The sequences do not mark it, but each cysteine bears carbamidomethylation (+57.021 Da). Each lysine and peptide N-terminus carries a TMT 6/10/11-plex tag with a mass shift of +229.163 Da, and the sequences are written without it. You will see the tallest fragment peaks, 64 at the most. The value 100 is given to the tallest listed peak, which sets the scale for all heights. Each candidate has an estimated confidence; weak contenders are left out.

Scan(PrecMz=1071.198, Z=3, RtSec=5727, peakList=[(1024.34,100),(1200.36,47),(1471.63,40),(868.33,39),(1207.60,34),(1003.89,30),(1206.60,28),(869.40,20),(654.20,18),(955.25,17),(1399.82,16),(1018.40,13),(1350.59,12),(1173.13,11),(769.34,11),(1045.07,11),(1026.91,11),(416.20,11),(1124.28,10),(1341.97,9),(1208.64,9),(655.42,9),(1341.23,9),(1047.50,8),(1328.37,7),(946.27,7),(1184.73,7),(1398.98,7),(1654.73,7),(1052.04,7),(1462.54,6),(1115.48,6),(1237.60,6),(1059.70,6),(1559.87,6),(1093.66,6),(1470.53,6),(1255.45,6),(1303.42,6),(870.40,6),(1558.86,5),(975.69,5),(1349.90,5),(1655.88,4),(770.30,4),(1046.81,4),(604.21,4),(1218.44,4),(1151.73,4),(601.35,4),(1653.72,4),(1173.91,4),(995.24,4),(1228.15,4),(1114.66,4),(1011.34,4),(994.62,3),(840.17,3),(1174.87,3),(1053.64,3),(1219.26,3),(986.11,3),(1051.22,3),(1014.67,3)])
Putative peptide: WPQGAVPQLPPSAPATSEMTTT(ph)PERPR (confidence 55%) / WPQGAVPQLPPSAPATS(ph)EMTTTPERPR (confidence 15%) / WPQGAVPQLPPSAPATSEMT(ph)TTPERPR (confidence 10%) / WPQGAVPQLPPSAPATSEMTT(ph)TPERPR (confidence 10%)
The site of the modification is ambiguous.
Taxon: Homo sapiens; Observed mass: 3210.572 Da
Peaks accounted for (best match):
y5 654.20
y14 1653.72
y17 2+ 955.25
y18 2+ 1003.89
y20 2+ 1124.28
y25 2+ 1350.59
b1 416.20
b5 769.34
b6 868.33
b8 1093.66
b9 1206.60
b13 1558.86
b14 1655.88
y25-H2O 2+ 1341.23
b5 isotope 770.30
b6 isotope 869.40
b13 isotope 1559.87

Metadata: Sample organism: Homo sapiens. Sample conditions: strain: HEK293T; material: cells; extract: phosphopeptide enrichment (Fe-NTA); fraction: 1. Digest: trypsin. The instrument in this experiment was Orbitrap Fusion Lumos; ions were fragmented by CID. Expect fragment mass errors of up to 0.5 m/z.